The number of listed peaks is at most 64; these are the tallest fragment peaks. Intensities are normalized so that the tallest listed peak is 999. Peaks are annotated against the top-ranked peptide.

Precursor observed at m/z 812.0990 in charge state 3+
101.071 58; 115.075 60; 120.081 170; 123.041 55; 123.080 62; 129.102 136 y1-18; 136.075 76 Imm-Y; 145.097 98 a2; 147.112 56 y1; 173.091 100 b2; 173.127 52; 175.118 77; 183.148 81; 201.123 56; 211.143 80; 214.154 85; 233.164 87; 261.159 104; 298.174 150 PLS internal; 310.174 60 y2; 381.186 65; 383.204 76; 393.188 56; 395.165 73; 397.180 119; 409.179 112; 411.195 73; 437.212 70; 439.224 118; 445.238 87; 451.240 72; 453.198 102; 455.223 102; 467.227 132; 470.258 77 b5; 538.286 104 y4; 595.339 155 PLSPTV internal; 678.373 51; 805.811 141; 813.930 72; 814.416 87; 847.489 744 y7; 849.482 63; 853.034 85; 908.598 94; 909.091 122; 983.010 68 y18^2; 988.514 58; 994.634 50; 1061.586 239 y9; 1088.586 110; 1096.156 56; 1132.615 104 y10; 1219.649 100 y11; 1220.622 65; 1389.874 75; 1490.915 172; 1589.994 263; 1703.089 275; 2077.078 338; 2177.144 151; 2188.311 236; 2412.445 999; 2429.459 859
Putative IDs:
* ATPLSPTVTLSM(+15.99)SADVPLVVEYK	probable, 90%
Modified residues: oxidation on M12
Formula: C109H180N24O36S
Error: +1.6 ppm
Explained intensity: 25%
Bond coverage: 9 of 22
From protein: Proliferating cell nuclear antigen (Pcna, P17918)
Location: 218-240
Taxon: Mus musculus

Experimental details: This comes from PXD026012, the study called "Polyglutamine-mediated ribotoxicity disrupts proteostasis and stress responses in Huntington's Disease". Organisms in this study: Homo sapiens and Mus musculus. Experimental condition: method: HCD, Orbitrap MS/MS peak list (MaxQuant). Proteins were digested with trypsin. Fragments with a clear isotope pattern were recalculated as singly charged ions.